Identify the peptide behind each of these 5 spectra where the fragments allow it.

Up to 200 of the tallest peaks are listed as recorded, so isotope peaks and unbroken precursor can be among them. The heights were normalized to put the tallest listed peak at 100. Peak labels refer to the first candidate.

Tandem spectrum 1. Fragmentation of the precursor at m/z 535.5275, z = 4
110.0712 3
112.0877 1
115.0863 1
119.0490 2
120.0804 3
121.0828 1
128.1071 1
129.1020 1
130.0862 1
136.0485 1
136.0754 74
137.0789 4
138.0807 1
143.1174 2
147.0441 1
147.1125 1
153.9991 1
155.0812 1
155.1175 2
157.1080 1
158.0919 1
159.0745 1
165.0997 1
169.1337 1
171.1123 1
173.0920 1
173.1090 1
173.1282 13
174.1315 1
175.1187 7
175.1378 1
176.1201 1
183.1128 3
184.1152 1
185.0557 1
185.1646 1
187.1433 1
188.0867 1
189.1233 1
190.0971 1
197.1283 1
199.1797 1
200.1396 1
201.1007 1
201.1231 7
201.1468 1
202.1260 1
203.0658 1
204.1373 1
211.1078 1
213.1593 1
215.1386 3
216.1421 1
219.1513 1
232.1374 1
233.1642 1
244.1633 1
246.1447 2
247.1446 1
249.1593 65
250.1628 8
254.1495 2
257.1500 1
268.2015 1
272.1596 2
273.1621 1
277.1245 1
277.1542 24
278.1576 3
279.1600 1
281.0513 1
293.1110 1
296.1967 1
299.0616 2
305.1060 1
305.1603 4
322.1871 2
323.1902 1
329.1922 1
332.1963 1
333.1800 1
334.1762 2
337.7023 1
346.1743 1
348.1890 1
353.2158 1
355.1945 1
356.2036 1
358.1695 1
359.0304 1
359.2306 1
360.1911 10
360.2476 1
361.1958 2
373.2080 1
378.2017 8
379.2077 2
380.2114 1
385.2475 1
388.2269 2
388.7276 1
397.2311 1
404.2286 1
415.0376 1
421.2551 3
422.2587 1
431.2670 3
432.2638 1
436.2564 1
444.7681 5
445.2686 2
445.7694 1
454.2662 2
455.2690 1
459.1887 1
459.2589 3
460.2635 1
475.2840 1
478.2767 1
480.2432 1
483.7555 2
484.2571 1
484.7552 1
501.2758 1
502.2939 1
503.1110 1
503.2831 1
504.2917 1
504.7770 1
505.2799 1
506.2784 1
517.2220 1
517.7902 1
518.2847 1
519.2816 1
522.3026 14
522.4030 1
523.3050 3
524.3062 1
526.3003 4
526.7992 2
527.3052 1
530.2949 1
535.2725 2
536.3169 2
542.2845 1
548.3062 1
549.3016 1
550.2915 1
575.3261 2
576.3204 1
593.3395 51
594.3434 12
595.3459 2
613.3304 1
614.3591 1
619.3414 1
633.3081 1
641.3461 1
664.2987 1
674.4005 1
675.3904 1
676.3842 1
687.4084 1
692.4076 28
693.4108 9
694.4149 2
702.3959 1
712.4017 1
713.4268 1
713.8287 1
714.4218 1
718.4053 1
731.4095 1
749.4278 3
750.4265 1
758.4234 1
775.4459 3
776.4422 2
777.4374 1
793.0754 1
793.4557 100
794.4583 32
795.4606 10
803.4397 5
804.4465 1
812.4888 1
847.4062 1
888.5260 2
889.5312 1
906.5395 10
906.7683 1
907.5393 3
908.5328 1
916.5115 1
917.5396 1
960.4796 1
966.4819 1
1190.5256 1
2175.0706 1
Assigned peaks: y1 +R at 175.1187 | y2 +G at 232.1374 | y3 +P at 329.1922 | y3++ at 165.0997 | y5 +AT at 501.2758 | y6 +I at 614.3591 | y7 +V at 713.4268 | y8 +V at 812.4888 | y9++ +H at 475.2840 | b10 at 1190.5256 | b11++ +H at 664.2987 | b12++ +V at 713.8287 | y1-H2O at 157.1080 | y1-NH3 at 158.0919 | a2 at 203.0658 | imm(H) at 110.0712 | imm(R-NH3) at 112.0877 | y1 isotope at 176.1201
Top hit: DDIM(+15.99)RLDDTVHVVIATPGR (possible, 60%); or none of these (possible, 40%)

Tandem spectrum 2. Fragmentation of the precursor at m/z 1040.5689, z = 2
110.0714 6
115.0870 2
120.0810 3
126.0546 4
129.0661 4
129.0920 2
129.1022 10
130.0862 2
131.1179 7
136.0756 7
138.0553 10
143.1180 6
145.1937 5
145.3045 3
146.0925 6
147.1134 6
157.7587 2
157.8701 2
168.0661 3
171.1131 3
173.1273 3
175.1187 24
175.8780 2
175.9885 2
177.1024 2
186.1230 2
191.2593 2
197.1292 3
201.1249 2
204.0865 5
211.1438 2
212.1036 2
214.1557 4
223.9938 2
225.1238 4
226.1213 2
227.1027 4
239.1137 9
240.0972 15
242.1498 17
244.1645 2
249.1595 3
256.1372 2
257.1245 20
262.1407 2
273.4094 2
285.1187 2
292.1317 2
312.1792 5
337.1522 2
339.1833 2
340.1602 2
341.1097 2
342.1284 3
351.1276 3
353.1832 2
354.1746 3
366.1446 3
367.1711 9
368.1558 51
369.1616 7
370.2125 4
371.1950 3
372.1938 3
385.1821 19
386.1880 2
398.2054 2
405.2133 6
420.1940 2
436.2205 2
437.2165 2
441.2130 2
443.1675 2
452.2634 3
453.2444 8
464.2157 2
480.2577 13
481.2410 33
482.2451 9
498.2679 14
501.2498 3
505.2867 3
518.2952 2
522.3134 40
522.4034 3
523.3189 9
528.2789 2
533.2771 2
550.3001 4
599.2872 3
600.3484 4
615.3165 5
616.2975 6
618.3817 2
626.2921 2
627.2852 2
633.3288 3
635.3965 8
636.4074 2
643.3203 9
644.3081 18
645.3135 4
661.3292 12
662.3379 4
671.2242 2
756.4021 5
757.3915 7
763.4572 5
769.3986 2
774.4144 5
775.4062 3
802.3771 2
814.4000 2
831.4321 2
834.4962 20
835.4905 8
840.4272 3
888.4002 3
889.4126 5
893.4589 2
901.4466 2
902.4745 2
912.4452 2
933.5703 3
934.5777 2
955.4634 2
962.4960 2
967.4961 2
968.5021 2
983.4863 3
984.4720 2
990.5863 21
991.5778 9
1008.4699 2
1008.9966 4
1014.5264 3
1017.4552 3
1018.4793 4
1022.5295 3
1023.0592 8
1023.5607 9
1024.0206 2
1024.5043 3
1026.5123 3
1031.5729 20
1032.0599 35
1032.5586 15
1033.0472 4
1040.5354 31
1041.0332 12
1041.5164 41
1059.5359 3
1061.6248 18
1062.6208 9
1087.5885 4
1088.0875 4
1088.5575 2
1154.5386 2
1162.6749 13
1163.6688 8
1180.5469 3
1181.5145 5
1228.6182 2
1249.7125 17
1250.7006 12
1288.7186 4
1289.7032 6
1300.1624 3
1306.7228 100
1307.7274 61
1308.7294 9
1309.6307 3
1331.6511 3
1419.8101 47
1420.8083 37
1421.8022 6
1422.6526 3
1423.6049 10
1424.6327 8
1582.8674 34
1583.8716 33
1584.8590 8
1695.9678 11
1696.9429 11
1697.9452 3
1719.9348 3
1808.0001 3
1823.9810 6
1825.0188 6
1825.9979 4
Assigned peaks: y1 +R at 175.1187 | y2 +H at 312.1792 | y4 +PL at 522.3134 | y5 +L at 635.3965 | y6 +Q at 763.4572 | y7 +A at 834.4962 | y8 +V at 933.5703 | y9 +G at 990.5863 | y10 +A at 1061.6248 | y11 +T at 1162.6749 | y12 +S at 1249.7125 | y13 +G at 1306.7228 | y14 +I at 1419.8101 | y15 +Y at 1582.8674 | y16 +L at 1695.9678 | b2 +QQ at 257.1245 | b3 +Q at 385.1821 | b4 +L at 498.2679 | b5 +Y at 661.3292 | b6 +I at 774.4144 | b7 +G at 831.4321 | y4-NH3 at 505.2867 | y5-NH3 at 618.3817 | y13-H2O at 1288.7186 | y13-NH3 at 1289.7032 | b2-H2O at 239.1137 | b2-NH3 at 240.0972 | b3-H2O at 367.1711 | b3-NH3 at 368.1558 | b4-H2O at 480.2577 | b4-NH3 at 481.2410 | b5-H2O at 643.3203 | b5-NH3 at 644.3081 | b6-H2O at 756.4021 | b6-NH3 at 757.3915 | b7-NH3 at 814.4000 | b8-NH3 at 901.4466 | b12-H2O at 1228.6182 | precursor-H2O++ at 1031.5729 | precursor-NH3++ at 1032.0599 | internal AG at 129.0661 | internal IG-CO at 143.1180 | internal IG at 171.1131 | internal LP at 211.1438 | internal QL-CO at 214.1557 | internal QL at 242.1498 | internal QLY at 405.2133 | internal QLYI at 518.2952 | imm(H) at 110.0714 | imm(Y) at 136.0756 | b3-NH3 isotope at 369.1616 | b3 isotope at 386.1880 | b4-NH3 isotope at 482.2451 | y4 isotope at 523.3189 | b5-NH3 isotope at 645.3135 | b5 isotope at 662.3379 | y8 isotope at 934.5777 | precursor-NH3++ isotope at 1032.5586 | y10 isotope at 1062.6208 | y11 isotope at 1163.6688 | y13 isotope at 1307.7274 | y13 2nd isotope at 1308.7294 | y14 isotope at 1420.8083 | y14 2nd isotope at 1421.8022 | y15 isotope at 1583.8716
Top hit: QQQLYIGSTAGVAQLPLHR (confident, 99%)
Modifications: none
Molecular formula: C92H150N28O27
Protein match: Semaphorin-3A (SEMA3A, Q14563)
Species: Homo sapiens

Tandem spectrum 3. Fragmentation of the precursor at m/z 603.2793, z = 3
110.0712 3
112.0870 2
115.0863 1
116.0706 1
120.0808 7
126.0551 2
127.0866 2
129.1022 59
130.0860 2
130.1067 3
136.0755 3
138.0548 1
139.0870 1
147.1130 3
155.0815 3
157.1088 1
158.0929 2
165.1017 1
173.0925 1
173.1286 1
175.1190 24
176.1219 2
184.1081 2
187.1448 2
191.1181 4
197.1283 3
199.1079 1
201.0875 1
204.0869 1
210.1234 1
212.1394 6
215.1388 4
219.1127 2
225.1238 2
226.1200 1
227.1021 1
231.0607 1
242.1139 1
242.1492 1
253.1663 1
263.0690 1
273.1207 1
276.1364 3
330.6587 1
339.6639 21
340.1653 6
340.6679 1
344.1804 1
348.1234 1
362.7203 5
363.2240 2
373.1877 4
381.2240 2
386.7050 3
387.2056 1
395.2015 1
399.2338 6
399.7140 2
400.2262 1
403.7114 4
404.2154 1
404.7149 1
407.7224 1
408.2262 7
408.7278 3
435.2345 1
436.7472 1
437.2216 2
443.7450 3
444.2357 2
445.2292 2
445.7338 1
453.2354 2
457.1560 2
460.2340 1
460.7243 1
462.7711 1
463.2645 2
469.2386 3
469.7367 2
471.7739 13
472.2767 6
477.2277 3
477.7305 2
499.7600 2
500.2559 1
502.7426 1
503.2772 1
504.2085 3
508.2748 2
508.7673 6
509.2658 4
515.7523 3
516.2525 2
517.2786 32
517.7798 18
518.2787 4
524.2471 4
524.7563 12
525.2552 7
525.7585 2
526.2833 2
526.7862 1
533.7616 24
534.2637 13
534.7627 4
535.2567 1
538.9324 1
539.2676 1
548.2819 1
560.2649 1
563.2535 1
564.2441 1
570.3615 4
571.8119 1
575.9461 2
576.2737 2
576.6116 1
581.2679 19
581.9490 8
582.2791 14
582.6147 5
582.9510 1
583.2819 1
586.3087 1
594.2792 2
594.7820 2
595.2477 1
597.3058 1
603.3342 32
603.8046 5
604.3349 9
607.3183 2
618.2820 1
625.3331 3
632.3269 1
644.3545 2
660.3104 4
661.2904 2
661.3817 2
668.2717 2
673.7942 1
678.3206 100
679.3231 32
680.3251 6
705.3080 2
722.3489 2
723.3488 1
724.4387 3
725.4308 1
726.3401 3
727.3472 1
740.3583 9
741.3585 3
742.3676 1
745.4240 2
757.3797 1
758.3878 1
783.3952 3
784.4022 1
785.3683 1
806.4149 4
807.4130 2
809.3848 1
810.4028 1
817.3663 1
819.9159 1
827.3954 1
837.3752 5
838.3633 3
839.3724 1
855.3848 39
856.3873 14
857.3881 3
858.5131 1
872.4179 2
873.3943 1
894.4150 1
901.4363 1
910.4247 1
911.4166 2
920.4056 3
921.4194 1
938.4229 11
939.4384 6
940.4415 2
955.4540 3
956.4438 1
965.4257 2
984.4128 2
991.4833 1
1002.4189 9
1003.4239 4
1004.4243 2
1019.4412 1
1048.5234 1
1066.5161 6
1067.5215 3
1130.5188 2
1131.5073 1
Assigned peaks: y1 +R at 175.1190 | y3++ +FD at 219.1127 | y4 +S at 524.2471 | y5 +G at 581.2679 | y6 +P at 678.3206 | y6++ at 339.6639 | y7 +K at 806.4149 | y7++ at 403.7114 | y8++ +M(+15.99) at 477.2277 | y12++ at 705.3080 | y14+++ +LR at 560.2649 | b3 +ELR at 399.2338 | b5 +PE at 625.3331 | b6 +D at 740.3583 | b7 +D at 855.3848 | b8 +M(+15.99) at 1002.4189 | b9 +K at 1130.5188 | b14++ at 817.3663 | y1-H2O at 157.1088 | y1-NH3 at 158.0929 | y2-NH3 at 273.1207 | y5-H2O at 563.2535 | y5-NH3 at 564.2441 | y6-H2O at 660.3104 | y6-NH3 at 661.2904 | y6-H2O++ at 330.6587 | y7-NH3++ at 395.2015 | y8-CH4SO++ at 445.2292 | b2-H2O at 225.1238 | b3-H2O at 381.2240 | b3-H2O++ at 191.1181 | b5-H2O at 607.3183 | b6-H2O at 722.3489 | b7-H2O at 837.3752 | b7-NH3 at 838.3633 | b8-CH4SO at 938.4229 | b8-H2O at 984.4128 | b9-CH4SO at 1066.5161 | a2 at 215.1388 | a7 at 827.3954 | precursor-CH4SO+++ at 581.9490 | internal PG-CO at 127.0866 | internal PG at 155.0815 | internal PE-CO at 199.1079 | internal PE at 227.1021 | internal DD at 231.0607 | internal PGS at 242.1139 | internal DM(+15.99) at 263.0690 | internal M(+15.99)K at 276.1364 | internal M(+15.99)KP at 373.1877 | internal PEDD at 457.1560 | internal PGSFD at 504.2085 | imm(R-NH3) at 112.0870 | imm(F) at 120.0808 | y1 isotope at 176.1219 | y6++ isotope at 340.1653 | y6++ 2nd isotope at 340.6679 | y7++ isotope at 404.2154 | y7++ 2nd isotope at 404.7149 | y8-CH4SO++ isotope at 445.7338 | y8++ isotope at 477.7305 | precursor-CH4SO+++ isotope at 582.2791 | precursor-CH4SO+++ 2nd isotope at 582.6147 | precursor-CH4SO+++ 3rd isotope at 582.9510 | y6 isotope at 679.3231 | y6 2nd isotope at 680.3251 | b6-H2O isotope at 723.3488 | b6 isotope at 741.3585 | b6 2nd isotope at 742.3676 | y7 isotope at 807.4130 | b7-NH3 isotope at 839.3724 | b7 isotope at 856.3873 | b7 2nd isotope at 857.3881 | b8 isotope at 1003.4239 | b8 2nd isotope at 1004.4243 | b9-CH4SO isotope at 1067.5215
Top hit: ELRPEDDM(+15.99)KPGSFDR (confident, 99%)
Modifications: oxidation on M8
Molecular formula: C75H118N22O28S
Protein match: Galanin peptides (GAL, P22466)
Species: Homo sapiens

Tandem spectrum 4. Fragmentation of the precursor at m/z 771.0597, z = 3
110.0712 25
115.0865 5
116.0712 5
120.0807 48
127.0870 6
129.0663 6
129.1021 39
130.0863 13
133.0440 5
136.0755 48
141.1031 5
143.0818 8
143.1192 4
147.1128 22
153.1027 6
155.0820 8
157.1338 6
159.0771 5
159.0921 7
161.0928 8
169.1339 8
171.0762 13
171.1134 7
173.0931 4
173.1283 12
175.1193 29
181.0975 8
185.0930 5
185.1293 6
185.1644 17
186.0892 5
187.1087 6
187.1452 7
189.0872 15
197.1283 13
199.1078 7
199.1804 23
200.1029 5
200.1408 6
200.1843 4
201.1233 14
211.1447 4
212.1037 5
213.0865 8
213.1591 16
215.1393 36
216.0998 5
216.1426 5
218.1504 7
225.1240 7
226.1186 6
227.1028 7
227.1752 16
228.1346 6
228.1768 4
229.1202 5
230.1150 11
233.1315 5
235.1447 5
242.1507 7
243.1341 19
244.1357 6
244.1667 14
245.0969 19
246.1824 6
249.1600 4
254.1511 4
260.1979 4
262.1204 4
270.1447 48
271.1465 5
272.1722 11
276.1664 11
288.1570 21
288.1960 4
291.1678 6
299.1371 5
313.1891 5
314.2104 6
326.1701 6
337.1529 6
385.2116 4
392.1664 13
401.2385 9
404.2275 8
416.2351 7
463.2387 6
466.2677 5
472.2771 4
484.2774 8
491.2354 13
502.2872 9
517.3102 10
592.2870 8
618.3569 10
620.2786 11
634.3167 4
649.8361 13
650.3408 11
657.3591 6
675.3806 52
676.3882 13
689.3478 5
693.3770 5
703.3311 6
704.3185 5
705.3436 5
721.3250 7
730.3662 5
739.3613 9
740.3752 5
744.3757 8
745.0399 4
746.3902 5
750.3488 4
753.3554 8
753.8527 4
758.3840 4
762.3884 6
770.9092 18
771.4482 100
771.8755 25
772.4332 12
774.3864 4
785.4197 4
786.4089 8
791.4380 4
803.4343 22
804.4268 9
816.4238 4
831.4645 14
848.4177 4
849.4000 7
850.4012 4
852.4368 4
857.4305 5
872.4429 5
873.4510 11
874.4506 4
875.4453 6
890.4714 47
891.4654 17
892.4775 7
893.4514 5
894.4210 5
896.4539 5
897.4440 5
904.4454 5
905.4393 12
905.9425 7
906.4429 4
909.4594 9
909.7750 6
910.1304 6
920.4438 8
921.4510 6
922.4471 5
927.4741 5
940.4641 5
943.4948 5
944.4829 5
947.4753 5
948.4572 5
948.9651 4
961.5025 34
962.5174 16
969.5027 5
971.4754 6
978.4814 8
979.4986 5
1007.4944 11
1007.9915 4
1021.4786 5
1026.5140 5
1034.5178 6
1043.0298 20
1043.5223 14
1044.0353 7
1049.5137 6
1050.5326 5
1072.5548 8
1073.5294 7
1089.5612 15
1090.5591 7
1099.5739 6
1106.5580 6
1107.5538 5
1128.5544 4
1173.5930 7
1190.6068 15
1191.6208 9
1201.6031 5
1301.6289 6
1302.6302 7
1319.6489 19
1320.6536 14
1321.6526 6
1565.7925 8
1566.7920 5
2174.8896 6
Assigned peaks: y1 +R at 175.1193 | y2 +T at 276.1664 | y3 +Q at 404.2275 | y4 +L at 517.3102 | y5 +T at 618.3569 | y6 +G at 675.3806 | y7 +Q at 803.4343 | y8 +S at 890.4714 | y9 +A at 961.5025 | y10 +Q at 1089.5612 | y11 +T at 1190.6068 | y12 +E at 1319.6489 | y14 +FV at 1565.7925 | y16++ +PM(+15.99) at 905.4393 | b2 +ST at 189.0872 | b3 +V at 288.1570 | b4 +L at 401.2385 | b5 +T at 502.2872 | b8 +PM(+15.99)F at 893.4514 | y6-H2O at 657.3591 | y7-H2O at 785.4197 | y7-NH3 at 786.4089 | y8-H2O at 872.4429 | y8-NH3 at 873.4510 | y9-H2O at 943.4948 | y9-NH3 at 944.4829 | y10-NH3 at 1072.5548 | y11-NH3 at 1173.5930 | y12-H2O at 1301.6289 | y12-NH3 at 1302.6302 | y14-H2O++ at 774.3864 | y15-NH3++ at 848.4177 | y16-H2O++ at 896.4539 | b2-H2O at 171.0762 | b3-H2O at 270.1447 | b5-H2O at 484.2774 | b8-H2O at 875.4453 | a2 at 161.0928 | internal PM(+15.99)F at 392.1664 | internal PM(+15.99)FV at 491.2354 | internal PM(+15.99)FVE at 620.2786 | internal PM(+15.99)FVET at 721.3250 | imm(F) at 120.0807 | b3-H2O isotope at 271.1465 | y6 isotope at 676.3882 | y8-NH3 isotope at 874.4506 | y16++ isotope at 905.9425 | y16++ 2nd isotope at 906.4429 | y10 isotope at 1090.5591 | y12 isotope at 1320.6536 | y12 2nd isotope at 1321.6526 | y14 isotope at 1566.7920
Top hit: STVLTPM(+15.99)FVETQASQGTLQTR (confident, 99%)
Modifications: oxidation on M7
Molecular formula: C98H163N27O35S
Protein match: DNA-dependent protein kinase catalytic subunit (PRKDC, P78527)
Species: Homo sapiens

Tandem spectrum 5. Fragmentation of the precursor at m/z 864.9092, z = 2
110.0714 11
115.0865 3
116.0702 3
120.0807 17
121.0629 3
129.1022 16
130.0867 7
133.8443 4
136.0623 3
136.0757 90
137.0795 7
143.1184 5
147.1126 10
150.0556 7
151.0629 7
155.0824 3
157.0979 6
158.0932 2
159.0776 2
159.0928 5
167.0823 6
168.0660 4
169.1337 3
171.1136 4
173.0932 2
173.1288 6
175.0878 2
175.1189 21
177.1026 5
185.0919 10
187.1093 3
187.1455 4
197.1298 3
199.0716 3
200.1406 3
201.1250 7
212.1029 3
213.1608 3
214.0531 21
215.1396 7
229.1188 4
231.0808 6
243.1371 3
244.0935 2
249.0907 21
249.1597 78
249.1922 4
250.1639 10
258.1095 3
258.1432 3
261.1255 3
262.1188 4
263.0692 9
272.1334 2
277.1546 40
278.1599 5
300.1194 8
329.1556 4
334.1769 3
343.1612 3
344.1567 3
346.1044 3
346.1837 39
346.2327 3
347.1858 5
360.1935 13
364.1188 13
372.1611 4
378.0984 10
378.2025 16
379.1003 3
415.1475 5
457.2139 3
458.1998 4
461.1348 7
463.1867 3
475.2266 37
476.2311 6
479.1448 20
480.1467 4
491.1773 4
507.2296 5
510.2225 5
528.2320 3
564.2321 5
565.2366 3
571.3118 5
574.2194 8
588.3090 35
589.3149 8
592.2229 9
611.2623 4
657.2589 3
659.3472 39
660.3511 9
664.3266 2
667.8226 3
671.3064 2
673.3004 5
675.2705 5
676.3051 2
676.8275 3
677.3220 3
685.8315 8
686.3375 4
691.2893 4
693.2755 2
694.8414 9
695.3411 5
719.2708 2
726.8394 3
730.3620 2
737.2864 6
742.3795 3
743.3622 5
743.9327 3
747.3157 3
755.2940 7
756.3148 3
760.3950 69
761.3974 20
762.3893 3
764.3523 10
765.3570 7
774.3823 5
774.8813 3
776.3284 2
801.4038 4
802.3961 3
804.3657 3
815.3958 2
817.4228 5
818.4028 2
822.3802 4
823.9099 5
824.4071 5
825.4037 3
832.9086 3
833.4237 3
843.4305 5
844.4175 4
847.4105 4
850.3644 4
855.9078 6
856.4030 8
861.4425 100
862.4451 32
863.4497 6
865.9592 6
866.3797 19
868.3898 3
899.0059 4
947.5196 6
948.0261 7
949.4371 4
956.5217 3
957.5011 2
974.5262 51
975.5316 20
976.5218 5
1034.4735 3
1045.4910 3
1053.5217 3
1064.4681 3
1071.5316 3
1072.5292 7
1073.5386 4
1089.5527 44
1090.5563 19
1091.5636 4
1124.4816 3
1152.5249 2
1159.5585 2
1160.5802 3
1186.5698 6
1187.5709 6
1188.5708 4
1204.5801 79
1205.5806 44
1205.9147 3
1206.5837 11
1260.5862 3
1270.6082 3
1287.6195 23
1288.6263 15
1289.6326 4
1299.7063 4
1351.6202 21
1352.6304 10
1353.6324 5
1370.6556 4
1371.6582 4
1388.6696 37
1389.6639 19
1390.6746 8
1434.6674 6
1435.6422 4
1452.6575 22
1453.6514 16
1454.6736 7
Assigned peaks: y1 +R at 175.1189 | y3 +GN at 346.1837 | y4 +E at 475.2266 | y5 +L at 588.3090 | y6 +A at 659.3472 | y7 +T at 760.3950 | y8 +T at 861.4425 | y9 +L at 974.5262 | y10 +D at 1089.5527 | y11 +D at 1204.5801 | y12 +M(+15.99) at 1351.6202 | y12++ at 676.3051 | y13 +T at 1452.6575 | y13++ at 726.8394 | b2 +YL at 277.1546 | b3 +T at 378.2025 | b6 +M(+15.99)DD at 755.2940 | y1-NH3 at 158.0932 | y2-NH3 at 272.1334 | y3-NH3 at 329.1556 | y4-H2O at 457.2139 | y4-NH3 at 458.1998 | y7-H2O at 742.3795 | y7-NH3 at 743.3622 | y8-H2O at 843.4305 | y8-NH3 at 844.4175 | y9-H2O at 956.5217 | y9-NH3 at 957.5011 | y10-NH3 at 1072.5292 | y11-H2O at 1186.5698 | y12-CH4SO at 1287.6195 | y13-CH4SO at 1388.6696 | y13-NH3 at 1435.6422 | y13-CH4SO++ at 694.8414 | b3-H2O at 360.1935 | b4-H2O at 507.2296 | b6-CH4SO at 691.2893 | b6-H2O at 737.2864 | b7-H2O at 850.3644 | a2 at 249.1597 | precursor-CH4SO++ at 832.9086 | precursor-H2O++ at 855.9078 | precursor-NH3++ at 856.4030 | internal TA-H2O at 155.0824 | internal TA at 173.0932 | internal LT-CO at 187.1455 | internal LT-H2O at 197.1298 | internal DL-CO at 201.1250 | internal LT at 215.1396 | internal DL at 229.1188 | internal TM(+15.99)-H2O at 231.0808 | internal TM(+15.99) at 249.0907 | internal M(+15.99)D at 263.0692 | internal TM(+15.99)D-H2O at 346.1044 | internal TM(+15.99)D at 364.1188 | internal M(+15.99)DD at 378.0984 | internal TM(+15.99)DD at 479.1448 | internal M(+15.99)DDL at 491.1773 | imm(Y) at 136.0757 | imm(Y) isotope at 137.0795 | a2 isotope at 250.1639 | b2 isotope at 278.1599 | y3 isotope at 347.1858 | internal M(+15.99)DD isotope at 379.1003 | y4 isotope at 476.2311 | internal TM(+15.99)DD isotope at 480.1467 | y5 isotope at 589.3149 | y6 isotope at 660.3511 | y13-CH4SO++ isotope at 695.3411 | y7 isotope at 761.3974 | y8 isotope at 862.4451 | y8 2nd isotope at 863.4497 | y9 isotope at 975.5316 | y10-NH3 isotope at 1073.5386 | y10 isotope at 1090.5563 | y10 2nd isotope at 1091.5636 | y11-H2O isotope at 1187.5709 | y11-H2O 2nd isotope at 1188.5708 | y11 isotope at 1205.5806 | y11 2nd isotope at 1206.5837 | y12-CH4SO isotope at 1288.6263 | y12-CH4SO 2nd isotope at 1289.6326 | y12 isotope at 1352.6304 | y12 2nd isotope at 1353.6324 | y13-CH4SO isotope at 1389.6639 | y13-CH4SO 2nd isotope at 1390.6746 | y13 isotope at 1453.6514
Top hit: YLTM(+15.99)DDLTTALEGNR (confident, 99%)
Modifications: oxidation on M4
Molecular formula: C72H117N19O28S
Protein match: Branched-chain-amino-acid aminotransferase, cytosolic (BCAT1, P54687)
Species: Homo sapiens

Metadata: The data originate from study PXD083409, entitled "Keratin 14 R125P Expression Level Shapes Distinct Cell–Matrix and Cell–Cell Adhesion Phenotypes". The sample under study is from Homo sapiens. Cells grown 72 h, crosslinked with DTBP, lysed in RIPA, cell bodies washed off, adhesion complexes scraped, acetone-precipitated, in-gel trypsin digested; nanoLC-MS/MS (UltiMate 3000, Q Exactive HF, 60 min gradient), Mascot/Scaffold spectral counting. Experimental condition: material: integrin adhesion complexes from keratinocytes; time: 72 h culture; extract: DTBP-crosslinked integrin adhesion complex isolation, in-gel trypsin digestion. The enzyme used for digestion was trypsin. The experiment used Q Exactive HF as its mass spectrometer.